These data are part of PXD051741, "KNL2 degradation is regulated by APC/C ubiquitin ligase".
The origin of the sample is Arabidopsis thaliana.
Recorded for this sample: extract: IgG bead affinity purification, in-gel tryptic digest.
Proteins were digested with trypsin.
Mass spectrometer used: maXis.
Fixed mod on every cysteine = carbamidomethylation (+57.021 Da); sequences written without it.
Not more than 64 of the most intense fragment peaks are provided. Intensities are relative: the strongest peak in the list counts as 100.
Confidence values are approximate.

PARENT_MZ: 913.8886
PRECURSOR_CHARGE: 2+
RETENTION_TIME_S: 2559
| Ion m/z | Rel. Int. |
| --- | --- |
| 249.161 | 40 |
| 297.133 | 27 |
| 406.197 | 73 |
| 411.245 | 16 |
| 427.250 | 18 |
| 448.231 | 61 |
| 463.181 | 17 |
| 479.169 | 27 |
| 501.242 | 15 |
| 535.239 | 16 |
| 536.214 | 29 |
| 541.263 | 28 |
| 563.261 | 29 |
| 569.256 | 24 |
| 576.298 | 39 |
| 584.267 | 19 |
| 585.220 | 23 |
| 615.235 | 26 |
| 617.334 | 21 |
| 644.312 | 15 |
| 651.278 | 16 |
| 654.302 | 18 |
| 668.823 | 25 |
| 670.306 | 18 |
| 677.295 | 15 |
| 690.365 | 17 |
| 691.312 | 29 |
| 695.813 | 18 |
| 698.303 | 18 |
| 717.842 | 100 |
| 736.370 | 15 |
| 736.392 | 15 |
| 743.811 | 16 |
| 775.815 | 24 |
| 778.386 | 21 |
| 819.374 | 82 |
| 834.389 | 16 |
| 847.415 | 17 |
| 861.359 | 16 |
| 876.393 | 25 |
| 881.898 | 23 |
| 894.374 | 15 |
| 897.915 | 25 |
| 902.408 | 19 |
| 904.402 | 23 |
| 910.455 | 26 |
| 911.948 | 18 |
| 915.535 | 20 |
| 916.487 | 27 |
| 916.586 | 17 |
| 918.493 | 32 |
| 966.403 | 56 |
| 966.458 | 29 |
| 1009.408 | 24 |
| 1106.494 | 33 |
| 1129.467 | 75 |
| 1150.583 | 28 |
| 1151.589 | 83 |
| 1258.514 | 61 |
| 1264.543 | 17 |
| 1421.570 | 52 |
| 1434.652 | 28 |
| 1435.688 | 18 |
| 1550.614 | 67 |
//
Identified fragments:
  249.161 a2
  406.197 b3
  448.231 y3
  535.239 IEYE internal
  541.263 a4
  563.261 y4
  569.256 b4
  585.220 EYEY internal
  670.306 a5
  691.312 y5
  698.303 b5
  743.811 y11-CH4SO++
  775.815 y11++
  819.374 y6
  861.359 b6
  902.408 y7-CH4SO
  966.403 y7
  1129.467 y8
  1258.514 y9
  1264.543 b9
  1421.570 y10
  1550.614 y11
Peptide: YIEYEYM[+15.9949]QQDWSR (almost certain)
PTMs: oxidation on M7
Monoisotopic mass: 1825.7618 Da
Precursor mass error: +0.5 ppm
Explained intensity: 44%
Measured neutral mass: 1825.763 Da